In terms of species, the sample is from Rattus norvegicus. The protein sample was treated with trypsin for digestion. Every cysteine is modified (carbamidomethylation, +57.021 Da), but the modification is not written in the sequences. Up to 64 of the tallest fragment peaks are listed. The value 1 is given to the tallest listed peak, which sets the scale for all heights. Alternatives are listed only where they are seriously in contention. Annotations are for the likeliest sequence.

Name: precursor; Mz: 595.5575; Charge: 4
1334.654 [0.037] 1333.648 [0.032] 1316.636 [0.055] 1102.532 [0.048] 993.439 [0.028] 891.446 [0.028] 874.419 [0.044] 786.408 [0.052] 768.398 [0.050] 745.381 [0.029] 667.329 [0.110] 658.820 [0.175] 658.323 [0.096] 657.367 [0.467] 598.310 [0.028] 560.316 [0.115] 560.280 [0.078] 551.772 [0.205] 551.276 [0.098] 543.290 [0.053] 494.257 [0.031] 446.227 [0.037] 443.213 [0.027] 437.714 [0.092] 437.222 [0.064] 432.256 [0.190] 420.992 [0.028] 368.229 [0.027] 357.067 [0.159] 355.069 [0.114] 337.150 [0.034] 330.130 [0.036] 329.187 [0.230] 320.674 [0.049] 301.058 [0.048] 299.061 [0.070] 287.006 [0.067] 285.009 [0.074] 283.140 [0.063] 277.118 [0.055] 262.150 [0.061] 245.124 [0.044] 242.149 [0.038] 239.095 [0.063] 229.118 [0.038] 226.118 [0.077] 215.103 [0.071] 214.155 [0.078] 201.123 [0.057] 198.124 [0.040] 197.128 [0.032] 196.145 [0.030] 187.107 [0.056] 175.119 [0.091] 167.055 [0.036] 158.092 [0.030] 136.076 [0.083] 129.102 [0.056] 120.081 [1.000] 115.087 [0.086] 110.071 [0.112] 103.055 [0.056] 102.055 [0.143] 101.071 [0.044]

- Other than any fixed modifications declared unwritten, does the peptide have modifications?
  The answer is no.

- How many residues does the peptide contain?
  Residues: 20.

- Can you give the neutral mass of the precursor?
  2378.201 Da, from (m/z − 1.00728) × 4.

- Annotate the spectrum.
  175.119 y1+
262.150 y2+
432.256 y4+
560.316 y5+
657.367 y6+
329.187 y6++
786.408 y7+
242.149 b2+
891.446 b7+
446.227 b7++
560.280 b9++
1333.648 b11+
667.329 b11++
158.092 y1-NH3+
245.124 y2-NH3+
543.290 y5-NH3+
320.674 y6-NH3++
768.398 y7-H2O+
598.310 b5-NH3+
745.381 b6-NH3+
874.419 b7-NH3+
437.222 b7-H2O++
437.714 b7-NH3++
494.257 b8-NH3++
1102.532 b9-NH3+
551.276 b9-H2O++
551.772 b9-NH3++
1316.636 b11-NH3+
658.323 b11-H2O++
658.820 b11-NH3++
101.071 a1+
214.155 a2+
187.107 int(DV-CO)
198.124 int(PQ-CO)
201.123 int(IS)
215.103 int(DV)
226.118 int(PQ)
229.118 int(ID)
277.118 int(FE)
283.140 int(PQG)
330.130 int(DVD)
443.213 int(IDVD)
102.055 Imm-E
110.071 Imm-H
120.081 Imm-F
1334.654 b11+ 13C

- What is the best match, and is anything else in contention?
  QLVHHFEIDVDIFEPQGISR
Est. probability: 0.99

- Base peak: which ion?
  m/z 120.081 is labelled Imm-F, which refers to the immonium ion of phenylalanine.

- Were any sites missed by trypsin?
  The peptide contains none.